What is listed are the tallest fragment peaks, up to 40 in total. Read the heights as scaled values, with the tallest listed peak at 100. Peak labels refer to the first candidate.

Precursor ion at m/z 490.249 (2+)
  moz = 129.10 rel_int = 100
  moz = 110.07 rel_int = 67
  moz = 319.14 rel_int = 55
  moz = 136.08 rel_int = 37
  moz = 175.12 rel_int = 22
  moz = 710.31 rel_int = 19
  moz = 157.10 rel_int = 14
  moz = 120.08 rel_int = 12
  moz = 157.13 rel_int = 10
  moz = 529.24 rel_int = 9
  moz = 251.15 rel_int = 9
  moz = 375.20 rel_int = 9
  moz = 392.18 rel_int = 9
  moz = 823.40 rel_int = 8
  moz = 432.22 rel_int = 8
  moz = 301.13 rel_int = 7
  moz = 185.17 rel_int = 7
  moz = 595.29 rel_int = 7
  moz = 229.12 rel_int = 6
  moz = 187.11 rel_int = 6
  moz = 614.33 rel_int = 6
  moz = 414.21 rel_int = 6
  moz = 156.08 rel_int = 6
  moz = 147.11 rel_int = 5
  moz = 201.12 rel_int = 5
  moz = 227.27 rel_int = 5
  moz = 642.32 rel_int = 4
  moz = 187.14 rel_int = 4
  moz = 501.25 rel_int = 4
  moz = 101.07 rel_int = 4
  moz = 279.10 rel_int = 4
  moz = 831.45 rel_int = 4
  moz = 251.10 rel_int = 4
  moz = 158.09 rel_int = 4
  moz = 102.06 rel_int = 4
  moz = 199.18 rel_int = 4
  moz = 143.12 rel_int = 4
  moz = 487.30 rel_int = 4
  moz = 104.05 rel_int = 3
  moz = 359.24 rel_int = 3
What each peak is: 110.07 [imm(H)]; 129.10 [a2]; 136.08 [imm(Y)]; 157.10 [b2]; 201.12 [internal ID-CO]; 229.12 [internal ID]; 251.10 [internal DY-CO]; 251.15 [internal LH]; 279.10 [internal DY]; 301.13 [y2-H2O]; 319.14 [y2]; 392.18 [internal IDY]; 414.21 [y3-H2O]; 432.22 [y3]; 529.24 [internal DYLH]; 595.29 [y4]; 710.31 [y5]; 823.40 [y6]
Candidate sequences:
1. GVIDYLHY | confident, 99%
Molecular formula: C47H66N10O13; Backbone bonds with an ion: 5 of 7; Neutral mass: 978.483 Da; Specificity: one end was not made by the enzyme

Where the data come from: Peptides were generated by digestion with trypsin. MS2 fragmentation method: HCD.